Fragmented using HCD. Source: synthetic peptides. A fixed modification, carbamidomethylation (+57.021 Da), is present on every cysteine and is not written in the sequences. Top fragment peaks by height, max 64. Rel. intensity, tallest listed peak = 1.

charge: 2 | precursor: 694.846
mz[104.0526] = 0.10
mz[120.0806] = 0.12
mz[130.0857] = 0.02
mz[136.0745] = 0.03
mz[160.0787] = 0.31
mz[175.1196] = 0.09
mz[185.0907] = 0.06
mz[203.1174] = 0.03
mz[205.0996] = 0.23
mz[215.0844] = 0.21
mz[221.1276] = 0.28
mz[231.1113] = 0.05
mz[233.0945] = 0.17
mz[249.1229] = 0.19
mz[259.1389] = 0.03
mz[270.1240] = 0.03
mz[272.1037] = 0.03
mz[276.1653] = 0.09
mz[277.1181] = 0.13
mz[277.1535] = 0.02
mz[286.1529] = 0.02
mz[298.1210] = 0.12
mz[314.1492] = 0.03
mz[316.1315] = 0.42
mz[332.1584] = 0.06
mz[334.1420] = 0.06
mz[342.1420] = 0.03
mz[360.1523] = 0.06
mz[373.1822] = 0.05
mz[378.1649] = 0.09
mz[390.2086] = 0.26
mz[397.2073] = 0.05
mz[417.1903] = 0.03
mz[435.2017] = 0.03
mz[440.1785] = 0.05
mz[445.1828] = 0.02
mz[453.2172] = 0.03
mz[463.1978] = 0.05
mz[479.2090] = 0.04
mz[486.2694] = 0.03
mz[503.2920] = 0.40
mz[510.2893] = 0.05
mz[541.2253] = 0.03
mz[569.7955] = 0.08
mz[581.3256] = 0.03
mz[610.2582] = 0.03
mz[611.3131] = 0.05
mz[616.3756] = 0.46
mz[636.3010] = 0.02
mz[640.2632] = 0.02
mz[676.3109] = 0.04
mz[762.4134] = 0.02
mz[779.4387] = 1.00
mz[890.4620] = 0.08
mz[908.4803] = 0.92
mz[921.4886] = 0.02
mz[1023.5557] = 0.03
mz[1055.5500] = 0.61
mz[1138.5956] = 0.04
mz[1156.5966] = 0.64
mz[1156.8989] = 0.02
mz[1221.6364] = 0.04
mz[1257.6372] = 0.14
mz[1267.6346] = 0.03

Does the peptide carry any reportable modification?
None to report.

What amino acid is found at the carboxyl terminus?
R, arginine.

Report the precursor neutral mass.
Multiplying (m/z − 1.00728) by 2 gives a neutral mass of 1387.677 Da.

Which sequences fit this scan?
{"MTTFEYLINTR": "firm, 99%"}

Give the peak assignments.
175.1196 is y1; 276.1653 is y2; 390.2086 is y3; 503.2920 is y4; 616.3756 is y5; 779.4387 is y6; 908.4803 is y7; 1055.5500 is y8; 1156.5966 is y9; 1257.6372 is y10; 233.0945 is b2; 334.1420 is b3; 610.2582 is b5; 259.1389 is y2-NH3; 373.1822 is y3-NH3; 486.2694 is y4-NH3; 762.4134 is y6-NH3; 890.4620 is y7-H2O; 1138.5956 is y9-H2O; 569.7955 is y9-H2O^2; 215.0844 is b2-H2O; 316.1315 is b3-H2O; 463.1978 is b4-H2O; 205.0996 is a2; 221.1276 is internal TF-CO; 231.1113 is internal TF-H2O; 249.1229 is internal TF; 277.1181 is internal FE; 277.1535 is internal YL; 360.1523 is internal TFE-H2O; 378.1649 is internal TFE; 440.1785 is internal FEY; 479.2090 is internal TTFE; 541.2253 is internal TFEY; 104.0526 is imm(M); 120.0806 is imm(F); 136.0745 is imm(Y)

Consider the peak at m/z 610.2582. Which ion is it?
m/z 610.2582: b5, the first 5 residues (MTTFE), charge 1+.

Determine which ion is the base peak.
m/z 779.4387 is due to y6, that is, the last 6 residues (YLINTR), charge 1+.